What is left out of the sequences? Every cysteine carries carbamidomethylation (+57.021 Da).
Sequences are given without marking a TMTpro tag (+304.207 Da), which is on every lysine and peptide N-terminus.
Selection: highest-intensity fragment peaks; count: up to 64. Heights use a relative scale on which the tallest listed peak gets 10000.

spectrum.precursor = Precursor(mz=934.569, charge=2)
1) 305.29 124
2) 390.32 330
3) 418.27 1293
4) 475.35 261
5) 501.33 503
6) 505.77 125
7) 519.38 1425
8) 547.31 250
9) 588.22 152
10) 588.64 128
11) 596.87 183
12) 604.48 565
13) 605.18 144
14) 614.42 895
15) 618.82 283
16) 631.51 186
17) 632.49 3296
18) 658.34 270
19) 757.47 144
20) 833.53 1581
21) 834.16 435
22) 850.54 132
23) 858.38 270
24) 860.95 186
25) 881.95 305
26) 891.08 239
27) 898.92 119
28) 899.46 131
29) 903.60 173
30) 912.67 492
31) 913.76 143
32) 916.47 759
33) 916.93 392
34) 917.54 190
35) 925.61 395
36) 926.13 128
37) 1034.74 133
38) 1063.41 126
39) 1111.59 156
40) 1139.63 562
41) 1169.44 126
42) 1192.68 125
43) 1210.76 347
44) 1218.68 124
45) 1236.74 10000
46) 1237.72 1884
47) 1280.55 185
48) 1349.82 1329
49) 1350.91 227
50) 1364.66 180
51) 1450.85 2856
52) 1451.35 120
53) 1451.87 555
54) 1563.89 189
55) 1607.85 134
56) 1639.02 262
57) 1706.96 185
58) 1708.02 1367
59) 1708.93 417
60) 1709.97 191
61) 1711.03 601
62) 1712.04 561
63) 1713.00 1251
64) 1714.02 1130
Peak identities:
ion	m/z
y5	658.34
y6	757.47
y7	858.38
y10	1139.63
y11	1236.74
y11²⁺	618.82
y12	1349.82
y13	1450.85
b1	418.27
b2	519.38
b3	632.49
b9	1210.76
b12²⁺	833.53
b2-H2O	501.33
b3-H2O	614.42
a1	390.32
a3	604.48
precursor-H2O²⁺	925.61
y11 13C	1237.72
y12 13C	1350.91
Potential peptides:
1. LTLPPLATVWLRPS: 99%
Theoretical neutral mass: 1867.1256 Da; Share of listed intensity explained: 68%; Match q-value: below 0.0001; Protein match: 1,4-alpha-glucan branching enzyme GlgB (glgB, A0A291QGH9); Residues: 853-866; Taxon: Streptomyces formicae

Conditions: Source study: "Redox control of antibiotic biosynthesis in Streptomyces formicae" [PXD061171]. The sample is from Streptomyces formicae. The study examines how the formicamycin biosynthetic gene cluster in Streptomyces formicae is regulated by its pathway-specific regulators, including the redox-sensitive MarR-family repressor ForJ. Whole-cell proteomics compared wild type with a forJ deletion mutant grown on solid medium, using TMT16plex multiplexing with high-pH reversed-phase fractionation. Sample conditions: material: whole-cell biomass; medium: SFM agar; time: 5 days growth. Digested with trypsin. Acquisition: CID on Orbitrap Eclipse. Fragments were measured at unit resolution, so match them within 0.5 m/z.